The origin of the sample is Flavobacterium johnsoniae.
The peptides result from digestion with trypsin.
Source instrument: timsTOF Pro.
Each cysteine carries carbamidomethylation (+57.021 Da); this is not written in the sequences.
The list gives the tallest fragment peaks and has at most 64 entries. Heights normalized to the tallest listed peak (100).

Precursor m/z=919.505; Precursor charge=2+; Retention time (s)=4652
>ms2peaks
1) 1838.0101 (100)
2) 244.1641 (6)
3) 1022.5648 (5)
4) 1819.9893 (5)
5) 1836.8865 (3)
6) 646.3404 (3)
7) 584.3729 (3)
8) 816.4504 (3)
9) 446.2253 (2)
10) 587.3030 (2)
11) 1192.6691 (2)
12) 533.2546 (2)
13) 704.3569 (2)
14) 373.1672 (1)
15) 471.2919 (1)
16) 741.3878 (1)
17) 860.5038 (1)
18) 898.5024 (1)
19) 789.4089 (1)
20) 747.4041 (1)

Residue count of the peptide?
It contains 16 residues.

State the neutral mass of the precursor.
With 1.00728 as the proton mass, (m/z − 1.00728) × 2 = 1836.995 Da.

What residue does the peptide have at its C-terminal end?
K (lysine).

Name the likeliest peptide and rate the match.
TKTDSLGIYQFLNIPK, 0.99

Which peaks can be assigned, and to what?
y2: 244.1641
b4: 446.2253
y4: 471.2919
b5: 533.2546
y5: 584.3729
b6: 646.3404
b13++: 741.3878
b14-NH3++: 789.4089
b8: 816.4504
y8: 1022.5648
y10: 1192.6691
prec: 1838.0101

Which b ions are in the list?
b4, b5, b6, b8 and b13.

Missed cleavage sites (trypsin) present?
Missed cleavage count: 1; located after K2.

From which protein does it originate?
Outer membrane receptor for ferrienterochelin and colicins (SAMN05444388_108106, A0A1M5RDD6), residues 46 to 61.